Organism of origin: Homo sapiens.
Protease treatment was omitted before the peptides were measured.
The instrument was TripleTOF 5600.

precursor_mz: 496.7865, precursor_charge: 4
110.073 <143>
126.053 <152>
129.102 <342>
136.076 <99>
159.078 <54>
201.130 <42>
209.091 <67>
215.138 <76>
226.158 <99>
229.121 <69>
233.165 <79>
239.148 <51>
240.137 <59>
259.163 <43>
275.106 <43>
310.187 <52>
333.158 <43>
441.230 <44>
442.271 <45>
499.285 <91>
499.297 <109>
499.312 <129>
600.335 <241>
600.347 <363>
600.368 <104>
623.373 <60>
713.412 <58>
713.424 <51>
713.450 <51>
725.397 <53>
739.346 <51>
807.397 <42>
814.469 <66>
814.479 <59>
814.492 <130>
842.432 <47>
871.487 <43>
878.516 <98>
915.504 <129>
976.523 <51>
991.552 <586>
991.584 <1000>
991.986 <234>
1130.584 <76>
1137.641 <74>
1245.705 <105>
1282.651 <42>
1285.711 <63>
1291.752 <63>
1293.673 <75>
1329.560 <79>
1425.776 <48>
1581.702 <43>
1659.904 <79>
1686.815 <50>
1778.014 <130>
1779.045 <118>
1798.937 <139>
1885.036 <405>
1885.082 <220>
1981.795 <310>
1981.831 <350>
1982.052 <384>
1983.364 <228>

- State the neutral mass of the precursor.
  1983.117 Da, obtained as 4 × (m/z − 1.00728).

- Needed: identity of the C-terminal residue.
  Glycine, i.e. G.

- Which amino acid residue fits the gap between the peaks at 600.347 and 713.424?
  Observed difference: 113.077. Matching residue: leucine or isoleucine (L/I). Residue mass: 113.084.

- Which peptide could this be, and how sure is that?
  {"VPKSQQATTKTTLTGLRPG": "99%"}

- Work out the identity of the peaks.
  442.271 -> y4 | 499.297 -> y5 | 600.347 -> y6 | 713.424 -> y7 | 814.479 -> y8 | 915.504 -> y9 | 1245.705 -> y12 | 623.373 -> y12^2 | 1659.904 -> y16 | 1885.036 -> y18

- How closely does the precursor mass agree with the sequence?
  Since the calculated m/z is 496.7851, the error works out to +2.8 ppm.

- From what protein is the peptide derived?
  Tenascin (TNC, P24821), residues 940 to 958.

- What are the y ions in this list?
  y4, y5, y6, y7, y8, y9, y12, y16 and y18.